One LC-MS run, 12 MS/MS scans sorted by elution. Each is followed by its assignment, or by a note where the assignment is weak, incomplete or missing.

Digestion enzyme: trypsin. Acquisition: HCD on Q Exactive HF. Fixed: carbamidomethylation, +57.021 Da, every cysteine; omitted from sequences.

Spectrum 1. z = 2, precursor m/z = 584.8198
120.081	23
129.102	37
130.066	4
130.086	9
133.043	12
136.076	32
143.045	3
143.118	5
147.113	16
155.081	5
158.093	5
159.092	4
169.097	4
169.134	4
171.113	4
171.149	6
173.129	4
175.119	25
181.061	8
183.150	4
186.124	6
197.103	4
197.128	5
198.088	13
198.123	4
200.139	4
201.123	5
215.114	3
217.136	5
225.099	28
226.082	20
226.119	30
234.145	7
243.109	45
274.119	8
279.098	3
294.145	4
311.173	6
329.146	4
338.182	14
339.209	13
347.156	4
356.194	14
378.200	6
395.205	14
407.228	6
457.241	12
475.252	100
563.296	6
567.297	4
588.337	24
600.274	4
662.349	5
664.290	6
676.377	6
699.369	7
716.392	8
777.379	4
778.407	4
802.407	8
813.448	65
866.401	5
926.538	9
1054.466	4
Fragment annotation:
129.102	y1-H2O
130.086	y1-NH3
147.113	y1
155.081	internal-PG
198.123	internal-PQ-CO
215.114	a2
225.099	b2-H2O
226.082	b2-NH3
226.119	internal-PQ
234.145	y2
243.109	b2
329.146	internal-PGSS
338.182	b3-H2O
356.194	b3
378.200	y4
407.228	y8(2+)
457.241	y5-H2O
475.252	y5
563.296	b5-H2O
588.337	y6
676.377	b6-H2O
699.369	y7-NH3
716.392	y7
813.448	y8
926.538	y9
Peptide call: QNLPQLPGSSK - 99%
Chemical formula: C50H85N15O17 | Neutral mass: 1167.625 Da | Stretches of unproven order: Q1-N2, G8-S9

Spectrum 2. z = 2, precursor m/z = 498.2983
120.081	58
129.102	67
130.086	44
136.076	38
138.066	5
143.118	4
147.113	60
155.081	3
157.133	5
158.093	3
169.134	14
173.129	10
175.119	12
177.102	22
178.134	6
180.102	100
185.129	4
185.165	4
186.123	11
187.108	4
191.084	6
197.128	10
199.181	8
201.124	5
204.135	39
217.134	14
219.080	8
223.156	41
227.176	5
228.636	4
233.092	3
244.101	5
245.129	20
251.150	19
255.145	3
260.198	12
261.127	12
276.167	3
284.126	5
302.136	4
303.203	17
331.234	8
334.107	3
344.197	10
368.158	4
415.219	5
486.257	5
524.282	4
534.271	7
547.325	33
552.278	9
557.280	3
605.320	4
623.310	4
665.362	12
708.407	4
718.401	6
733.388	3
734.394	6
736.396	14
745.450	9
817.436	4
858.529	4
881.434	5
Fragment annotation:
129.102	y1-H2O
130.086	y1-NH3
147.113	y1
223.156	a2
251.150	b2
260.198	y2
284.126	internal-DSV-H2O
302.136	internal-DSV
331.234	y3
415.219	internal-IDSV
524.282	a5
534.271	b5-H2O
552.278	b5
665.362	b6
708.407	a7
736.396	b7
745.450	y7
858.529	y8
Peptide call: HIDSVLALK - 99%
Chemical formula: C45H78N12O13 | Neutral mass: 994.582 Da | Stretches of unproven order: D3-V5

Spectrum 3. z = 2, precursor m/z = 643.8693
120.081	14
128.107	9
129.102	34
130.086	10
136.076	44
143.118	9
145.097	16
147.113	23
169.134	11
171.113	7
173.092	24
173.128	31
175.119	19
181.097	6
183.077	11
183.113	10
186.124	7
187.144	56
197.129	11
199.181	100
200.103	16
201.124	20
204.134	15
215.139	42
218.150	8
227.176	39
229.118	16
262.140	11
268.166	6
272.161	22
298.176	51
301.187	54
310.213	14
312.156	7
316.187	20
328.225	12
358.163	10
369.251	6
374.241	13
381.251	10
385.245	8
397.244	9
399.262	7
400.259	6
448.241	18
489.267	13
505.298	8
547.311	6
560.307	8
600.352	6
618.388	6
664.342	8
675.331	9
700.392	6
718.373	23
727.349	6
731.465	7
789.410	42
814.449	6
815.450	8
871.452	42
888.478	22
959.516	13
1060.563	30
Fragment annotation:
129.102	y1-H2O
130.086	y1-NH3
147.113	y1
183.077	b2-NH3
186.124	y2-H2O
200.103	b2
204.134	y2
505.298	y5
618.388	y6
731.465	y7
Peptide call: AQQEVLITTVGK - 90%
Chemical formula: C56H99N15O19 | Neutral mass: 1285.724 Da | Stretches of unproven order: A1-Q2, Q3-V5, T8-V10

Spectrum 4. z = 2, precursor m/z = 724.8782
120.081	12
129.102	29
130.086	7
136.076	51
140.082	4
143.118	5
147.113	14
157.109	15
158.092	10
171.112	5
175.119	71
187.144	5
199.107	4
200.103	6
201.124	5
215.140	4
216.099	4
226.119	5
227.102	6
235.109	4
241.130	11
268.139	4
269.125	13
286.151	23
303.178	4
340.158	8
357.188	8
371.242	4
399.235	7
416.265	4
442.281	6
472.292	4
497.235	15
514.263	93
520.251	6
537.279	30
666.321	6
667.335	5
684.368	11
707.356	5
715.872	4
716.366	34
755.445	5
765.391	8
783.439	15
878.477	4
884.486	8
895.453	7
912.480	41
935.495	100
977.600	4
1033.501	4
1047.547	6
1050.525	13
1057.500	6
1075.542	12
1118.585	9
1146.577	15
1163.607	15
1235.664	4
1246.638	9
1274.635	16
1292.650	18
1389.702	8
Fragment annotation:
136.076	imm Y
143.118	internal-GL-CO
157.109	y1-H2O
158.092	y1-NH3
171.112	internal-GL
175.119	y1
200.103	internal-AQ
235.109	internal-YA
268.139	b2-H2O
269.125	b2-NH3
286.151	b2
303.178	y2
357.188	y3-NH3
371.242	a3
399.235	b3
497.235	b4-NH3
514.263	b4
520.251	y4-NH3
537.279	y4
666.321	y5
667.335	b6-NH3
684.368	b6
715.872	p-H2O(2+)
716.366	p-NH3(2+)
755.445	a7
765.391	y6
783.439	b7
878.477	y7
884.486	a8
895.453	b8-NH3
912.480	b8
935.495	y8
1033.501	y9-NH3
1047.547	a9
1050.525	y9
1075.542	b9
1118.585	a10
1146.577	b10
1163.607	y10
1246.638	a11
1274.635	b11
1292.650	y11
Peptide call: RELDGLVEYAQR - 99%
Chemical formula: C62H101N19O21 | Neutral mass: 1447.742 Da | Stretches of unproven order: none

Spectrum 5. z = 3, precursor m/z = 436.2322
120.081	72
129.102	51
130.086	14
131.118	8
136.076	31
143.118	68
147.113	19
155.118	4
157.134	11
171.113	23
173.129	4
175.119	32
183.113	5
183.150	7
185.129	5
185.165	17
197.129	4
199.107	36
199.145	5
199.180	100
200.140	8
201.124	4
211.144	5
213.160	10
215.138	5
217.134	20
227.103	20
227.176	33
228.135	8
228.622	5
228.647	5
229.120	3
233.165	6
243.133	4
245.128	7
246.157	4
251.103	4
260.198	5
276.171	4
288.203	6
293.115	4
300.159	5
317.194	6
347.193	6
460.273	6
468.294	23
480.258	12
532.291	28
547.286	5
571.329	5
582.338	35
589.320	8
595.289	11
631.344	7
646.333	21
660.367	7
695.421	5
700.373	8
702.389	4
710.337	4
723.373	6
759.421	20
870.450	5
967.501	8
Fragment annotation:
120.081	imm F
136.076	imm Y
175.119	y1
183.150	a2
211.144	b2
246.157	y2
317.194	y3
480.258	y4
595.289	y5
723.373	y6
870.450	y7
967.501	y8
Peptide call: LPEPFKDYAAR - 99%
Chemical formula: C61H91N15O17 | Neutral mass: 1305.675 Da | Stretches of unproven order: L1-P2

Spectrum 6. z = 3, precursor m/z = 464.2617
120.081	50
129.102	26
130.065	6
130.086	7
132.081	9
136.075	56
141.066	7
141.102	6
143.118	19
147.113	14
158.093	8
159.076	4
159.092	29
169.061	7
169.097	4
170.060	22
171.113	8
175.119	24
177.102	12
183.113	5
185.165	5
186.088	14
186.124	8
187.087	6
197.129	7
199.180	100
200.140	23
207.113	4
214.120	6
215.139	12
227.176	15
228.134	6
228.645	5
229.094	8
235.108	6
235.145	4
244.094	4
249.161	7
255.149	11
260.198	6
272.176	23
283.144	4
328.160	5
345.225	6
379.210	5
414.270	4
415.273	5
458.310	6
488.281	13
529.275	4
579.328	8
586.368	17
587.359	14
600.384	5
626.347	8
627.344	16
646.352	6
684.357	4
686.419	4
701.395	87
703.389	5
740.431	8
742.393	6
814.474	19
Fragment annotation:
120.081	imm F
129.102	y1-H2O
130.086	y1-NH3
147.113	y1
260.198	y2
488.281	y4
587.359	y5
686.419	y6
Peptide call: TKDFVNVVNNLK - 90%
Chemical formula: C62H103N17O19 | Neutral mass: 1389.763 Da | Stretches of unproven order: T1-N6

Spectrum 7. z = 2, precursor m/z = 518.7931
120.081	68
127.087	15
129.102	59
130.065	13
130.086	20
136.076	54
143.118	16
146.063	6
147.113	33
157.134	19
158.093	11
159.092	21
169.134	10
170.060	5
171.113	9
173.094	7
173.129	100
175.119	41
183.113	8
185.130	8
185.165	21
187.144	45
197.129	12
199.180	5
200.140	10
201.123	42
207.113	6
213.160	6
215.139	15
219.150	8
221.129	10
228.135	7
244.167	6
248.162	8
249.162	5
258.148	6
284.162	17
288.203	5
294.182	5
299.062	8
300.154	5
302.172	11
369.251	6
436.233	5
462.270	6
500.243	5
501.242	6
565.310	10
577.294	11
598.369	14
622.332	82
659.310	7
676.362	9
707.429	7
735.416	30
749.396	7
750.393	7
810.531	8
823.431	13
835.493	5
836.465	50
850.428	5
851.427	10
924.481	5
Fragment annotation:
136.076	imm Y
143.118	internal-IG-CO
158.093	y1-NH3
171.113	internal-IG
173.129	a2
175.119	y1
183.113	b2-H2O
187.144	internal-LT-CO
197.129	internal-LT-H2O
200.140	internal-NL-CO
201.123	b2
215.139	internal-LT
228.135	internal-NL
284.162	b3-H2O
288.203	y2
302.172	b3
565.310	y4
622.332	y5
735.416	y6
836.465	y7
Peptide call: SLTIGYNLR - 99%
Chemical formula: C46H77N13O14 | Neutral mass: 1035.572 Da | Stretches of unproven order: S1-L2, Y6-N7

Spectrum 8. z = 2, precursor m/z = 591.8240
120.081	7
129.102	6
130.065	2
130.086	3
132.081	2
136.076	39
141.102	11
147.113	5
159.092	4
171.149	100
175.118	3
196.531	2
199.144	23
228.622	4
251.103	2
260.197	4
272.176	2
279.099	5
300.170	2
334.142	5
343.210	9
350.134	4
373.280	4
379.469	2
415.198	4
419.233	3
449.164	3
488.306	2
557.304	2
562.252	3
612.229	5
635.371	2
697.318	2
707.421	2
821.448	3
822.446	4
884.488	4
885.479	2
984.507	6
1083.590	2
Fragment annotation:
120.081	imm F
129.102	y1-H2O
130.086	y1-NH3
136.076	imm Y
147.113	y1
171.149	a2
199.144	b2
251.103	internal-YD-CO
260.197	y2
279.099	internal-YD
334.142	internal-DAF
350.134	internal-YDA
373.280	y3
449.164	internal-DAFD
488.306	y4
635.371	y5
821.448	y7
984.507	y8
1083.590	y9
Peptide call: VVYDAFDIIK - 99%
Chemical formula: C57H87N11O16 | Neutral mass: 1181.633 Da | Stretches of unproven order: D4-A5

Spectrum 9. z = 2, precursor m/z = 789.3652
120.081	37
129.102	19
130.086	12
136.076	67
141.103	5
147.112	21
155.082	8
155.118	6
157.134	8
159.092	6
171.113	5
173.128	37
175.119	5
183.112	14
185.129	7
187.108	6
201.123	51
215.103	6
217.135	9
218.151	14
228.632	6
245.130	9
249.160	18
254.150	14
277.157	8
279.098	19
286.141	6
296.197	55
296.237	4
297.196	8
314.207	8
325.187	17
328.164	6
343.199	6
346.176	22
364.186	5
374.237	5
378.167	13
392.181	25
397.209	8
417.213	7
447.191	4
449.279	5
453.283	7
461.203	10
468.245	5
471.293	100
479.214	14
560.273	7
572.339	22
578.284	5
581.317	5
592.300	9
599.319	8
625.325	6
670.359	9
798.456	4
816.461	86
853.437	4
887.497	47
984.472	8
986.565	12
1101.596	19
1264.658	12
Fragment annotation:
120.081	imm F
129.102	y1-H2O
130.086	y1-NH3
136.076	imm Y
147.112	y1
625.325	y5
853.437	y7
984.472	y8
Peptide call: FGM[Oxidation]ELMDISEYVK - 80% or FGMELM[Oxidation]DISEYVK - 10%
Neutral mass: 1576.716 Da

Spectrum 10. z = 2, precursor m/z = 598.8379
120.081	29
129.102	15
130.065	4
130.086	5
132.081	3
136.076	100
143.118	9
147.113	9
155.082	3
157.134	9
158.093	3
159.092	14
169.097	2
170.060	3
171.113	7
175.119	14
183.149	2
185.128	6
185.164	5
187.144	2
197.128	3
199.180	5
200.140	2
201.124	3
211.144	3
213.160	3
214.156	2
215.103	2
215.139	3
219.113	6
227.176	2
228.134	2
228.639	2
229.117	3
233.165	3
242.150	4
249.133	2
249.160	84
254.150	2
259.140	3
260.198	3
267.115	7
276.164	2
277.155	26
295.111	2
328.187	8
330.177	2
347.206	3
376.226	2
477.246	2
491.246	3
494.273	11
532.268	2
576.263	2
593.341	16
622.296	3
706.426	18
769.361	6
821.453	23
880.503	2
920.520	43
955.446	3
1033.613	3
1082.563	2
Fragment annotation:
120.081	imm F
136.076	imm Y
158.093	y1-NH3
175.119	y1
185.164	internal-IV-CO
201.124	internal-DI-CO
213.160	internal-IV
215.103	internal-VD
219.113	internal-FA
229.117	internal-DI
249.160	a2
276.164	y2
277.155	b2
328.187	internal-IVD
330.177	y3-NH3
347.206	y3
376.226	b3
477.246	y4-NH3
491.246	b4
494.273	y4
593.341	y5
706.426	y6
821.453	y7
920.520	y8
1033.613	y9
Peptide call: YIVDIVFATR - 99%
Chemical formula: C57H89N13O15 | Neutral mass: 1195.661 Da | Stretches of unproven order: none

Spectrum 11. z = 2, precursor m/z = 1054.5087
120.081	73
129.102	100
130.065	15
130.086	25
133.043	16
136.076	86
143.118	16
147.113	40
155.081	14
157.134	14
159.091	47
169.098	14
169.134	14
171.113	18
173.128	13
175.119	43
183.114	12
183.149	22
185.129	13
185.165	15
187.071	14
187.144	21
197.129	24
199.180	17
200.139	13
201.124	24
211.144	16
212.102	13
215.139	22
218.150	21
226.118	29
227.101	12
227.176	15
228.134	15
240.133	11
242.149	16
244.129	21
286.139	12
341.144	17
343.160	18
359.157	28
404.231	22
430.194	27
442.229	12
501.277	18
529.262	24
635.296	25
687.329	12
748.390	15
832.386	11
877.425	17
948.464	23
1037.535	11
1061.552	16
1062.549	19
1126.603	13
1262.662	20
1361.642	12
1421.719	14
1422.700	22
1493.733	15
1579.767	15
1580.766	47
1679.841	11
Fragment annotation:
129.102	y1-H2O
130.086	y1-NH3
133.043	imm C(cam)
147.113	y1
159.091	imm W
200.139	y2-H2O
201.124	y2-NH3
218.150	y2
226.118	b2-H2O
227.101	b2-NH3
244.129	b2
286.139	internal-DAV
341.144	b3-H2O
359.157	b3
404.231	y3
430.194	b4
529.262	b5
635.296	y5
687.329	b7
748.390	y6
877.425	y7
948.464	y8
1061.552	y9
1062.549	y9 M+1
1579.767	y14
Peptide call: DKDAVSACSLLAEICAWAK - 99%
Chemical formula: C90H146N24O30S2 | Neutral mass: 2107.003 Da | Stretches of unproven order: D1-K2, S6-A7, C8-L10, C15-A16

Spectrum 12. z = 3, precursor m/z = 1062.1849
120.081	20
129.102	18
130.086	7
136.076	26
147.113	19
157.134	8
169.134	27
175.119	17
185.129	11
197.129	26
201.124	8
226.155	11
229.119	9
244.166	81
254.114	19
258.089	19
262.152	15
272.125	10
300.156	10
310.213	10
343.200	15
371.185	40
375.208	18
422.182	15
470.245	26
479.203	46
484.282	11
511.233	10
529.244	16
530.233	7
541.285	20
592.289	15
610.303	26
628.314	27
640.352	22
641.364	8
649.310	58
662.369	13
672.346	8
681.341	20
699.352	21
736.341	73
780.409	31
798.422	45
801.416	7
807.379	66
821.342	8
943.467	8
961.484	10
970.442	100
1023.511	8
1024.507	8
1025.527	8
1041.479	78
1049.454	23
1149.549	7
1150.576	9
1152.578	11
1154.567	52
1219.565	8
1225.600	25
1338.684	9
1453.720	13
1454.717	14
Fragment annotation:
136.076	imm Y
157.134	internal-AL-CO
175.119	y1
185.129	internal-AL
201.124	internal-LD-CO
229.119	internal-LD
258.089	internal-PC
262.152	y2
300.156	internal-ALD
422.182	y3
470.245	internal-PCLV
479.203	y4
511.233	b5-H2O
529.244	b5
541.285	internal-PCLVA
592.289	y5
610.303	b6-H2O
628.314	b6
640.352	internal-PCLVAV
649.310	y6
681.341	b7-H2O
699.352	b7
736.341	y7
780.409	b8-H2O
798.422	b8
807.379	y8
943.467	b9-H2O
961.484	b9
970.442	y9
1041.479	y10
1154.567	y11
1225.600	y12
1338.684	y13
1453.720	y14
1454.717	y14 M+1
Peptide call: GTPCLVAVYQDATGNALDLALAYASGLGCSR - 99%
Chemical formula: C136H218N38O46S2 | Neutral mass: 3183.533 Da | Stretches of unproven order: G1-L5, Q10-L17